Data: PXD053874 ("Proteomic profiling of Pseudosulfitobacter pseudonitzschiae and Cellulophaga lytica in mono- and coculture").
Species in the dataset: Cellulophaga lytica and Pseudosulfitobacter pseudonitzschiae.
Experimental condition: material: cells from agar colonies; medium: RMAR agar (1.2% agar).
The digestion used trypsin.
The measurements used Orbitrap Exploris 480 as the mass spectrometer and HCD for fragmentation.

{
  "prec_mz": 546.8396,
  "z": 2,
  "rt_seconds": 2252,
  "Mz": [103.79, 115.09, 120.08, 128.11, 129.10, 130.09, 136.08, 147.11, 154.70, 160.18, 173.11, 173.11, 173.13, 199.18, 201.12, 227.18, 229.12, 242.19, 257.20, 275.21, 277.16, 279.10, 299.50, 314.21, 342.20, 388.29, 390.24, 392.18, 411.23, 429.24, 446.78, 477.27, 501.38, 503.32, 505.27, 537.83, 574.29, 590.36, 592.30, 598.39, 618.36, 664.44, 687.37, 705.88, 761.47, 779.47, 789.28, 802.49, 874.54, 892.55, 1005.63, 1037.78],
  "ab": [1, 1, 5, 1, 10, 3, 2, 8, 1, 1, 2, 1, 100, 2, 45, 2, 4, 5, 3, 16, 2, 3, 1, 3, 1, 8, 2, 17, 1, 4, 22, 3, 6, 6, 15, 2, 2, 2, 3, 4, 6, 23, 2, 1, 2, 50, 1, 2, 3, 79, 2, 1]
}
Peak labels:
m/z 129.10: y1-18
m/z 130.09: y1-17
m/z 136.08: imm(Y)
m/z 147.11: y1
m/z 173.13: a2
m/z 199.18: internal LL-28
m/z 201.12: b2
m/z 227.18: internal LL
m/z 229.12: internal LD
m/z 242.19: internal IK
m/z 257.20: y2-18
m/z 275.21: y2
m/z 277.16: internal YL
m/z 279.10: internal DY
m/z 314.21: b3
m/z 342.20: internal LLD
m/z 388.29: y3
m/z 390.24: y6(2+)
m/z 392.18: internal LDY
m/z 411.23: b4-18
m/z 429.24: b4
m/z 446.78: y7(2+)
m/z 501.38: y4
m/z 503.32: y8(2+)
m/z 505.27: internal LLDY
m/z 537.83: prec-18(2+)
m/z 574.29: b5-18
m/z 592.30: b5
m/z 664.44: y5
m/z 687.37: b6-18
m/z 761.47: y6-18
m/z 779.47: y6
m/z 874.54: y7-18
m/z 892.55: y7
m/z 1005.63: y8
Plausible peptides:
1. SLLDYLIKK, probability 0.99
Modifications: none
Calculated mass: 1091.6590 Da
Mass error: +5.1 ppm
Bond coverage: 8 of 8
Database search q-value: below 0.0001
Protein: Small ribosomal subunit protein uS15 (rpsO, F0RB85)
Protein positions: 65-73
Species: Cellulophaga lytica
Neutral mass: 1091.665 Da